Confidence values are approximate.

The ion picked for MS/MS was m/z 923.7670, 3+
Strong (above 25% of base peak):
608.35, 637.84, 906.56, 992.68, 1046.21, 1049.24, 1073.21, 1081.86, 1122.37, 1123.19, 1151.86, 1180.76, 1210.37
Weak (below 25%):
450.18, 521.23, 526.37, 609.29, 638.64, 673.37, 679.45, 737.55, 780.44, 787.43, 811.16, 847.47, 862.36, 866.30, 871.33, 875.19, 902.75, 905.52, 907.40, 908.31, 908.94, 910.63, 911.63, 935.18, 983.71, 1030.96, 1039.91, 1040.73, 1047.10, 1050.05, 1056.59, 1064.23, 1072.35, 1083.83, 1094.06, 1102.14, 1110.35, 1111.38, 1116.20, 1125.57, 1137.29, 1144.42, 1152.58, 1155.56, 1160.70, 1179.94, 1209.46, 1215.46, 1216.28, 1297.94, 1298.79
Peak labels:
450.18	y3
521.23	y4
608.35	y5
679.45	y6
780.44	y7
1056.59	y9
1155.56	y10
935.18	y17^2+
992.68	y18^2+
1049.24	y19^2+
1122.37	y20^2+
526.37	b5
673.37	b6
1046.21	b19^2+
1081.86	b20^2+
1160.70	b22^2+
609.29	y5 13C
Suggested sequence: (pyro)-QEVADFLDSVDEALVVEM(ox)TASAQFR
Chance of being right: 99%
Also possible: nothing close
PTMs: cyclisation to pyroglutamate on the N-terminus and oxidation on M18
Formula: C120H185N29O44S
Error: -2.1 ppm
Explained intensity: 36%
Bonds covered: 11 of 24
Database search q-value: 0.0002
Protein's organism: Haloferax volcanii
Neutral mass: 2768.279 Da
Stretches of unproven order: Q1-D5, S9-V15, E17-M18, Q23-R25

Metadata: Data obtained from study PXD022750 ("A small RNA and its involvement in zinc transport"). The sample analysed here came from Haloferax volcanii. Sample details: strain: H66; genotype: wild type; material: cells; extract: cytosolic fraction; medium: Hv-Ca medium with uracil; time: exponential phase (OD650 0.6-0.74). Digestion protease: trypsin. Recorded with CID fragmentation (instrument: LTQ Orbitrap Velos). Low-resolution MS/MS; allow 0.5 m/z on fragment masses.